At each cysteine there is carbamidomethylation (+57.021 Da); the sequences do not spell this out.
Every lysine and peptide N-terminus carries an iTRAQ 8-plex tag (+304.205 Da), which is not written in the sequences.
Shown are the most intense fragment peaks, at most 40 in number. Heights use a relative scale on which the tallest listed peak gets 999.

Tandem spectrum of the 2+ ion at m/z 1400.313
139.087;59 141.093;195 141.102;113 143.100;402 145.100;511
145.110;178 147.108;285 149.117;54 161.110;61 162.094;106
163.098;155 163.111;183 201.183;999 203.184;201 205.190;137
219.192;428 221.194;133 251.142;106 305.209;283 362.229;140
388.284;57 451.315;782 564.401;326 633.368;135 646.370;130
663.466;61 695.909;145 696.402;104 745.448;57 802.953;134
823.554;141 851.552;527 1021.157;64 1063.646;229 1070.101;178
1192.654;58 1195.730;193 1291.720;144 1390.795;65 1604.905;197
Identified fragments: intact tag (305.209); b1 (362.229); y1 (451.315); y2 (564.401); y3 (663.466); y11-H2O 2+ (696.402); b9 2+ (745.448); b10 2+ (802.953); a3 (823.554); b3 (851.552); b5 (1063.646); y9 (1195.730); b8 (1390.795); b10 (1604.905)
Possible identities:
1) GGKPDEVVVDGTVSSTVLK	secure
Mods: only the fixed ones
Calculated monoisotopic mass: 2798.6158 Da
Bonds covered: 9 of 18
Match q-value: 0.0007
Protein's organism: Homo sapiens
Observed mass: 2798.611 Da

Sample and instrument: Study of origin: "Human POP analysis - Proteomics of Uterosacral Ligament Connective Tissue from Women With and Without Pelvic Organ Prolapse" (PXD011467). The specimen is from Homo sapiens. The sample: material: uterosacral ligament connective tissue. Enzyme used for proteolysis: trypsin. Instrument | Q Exactive.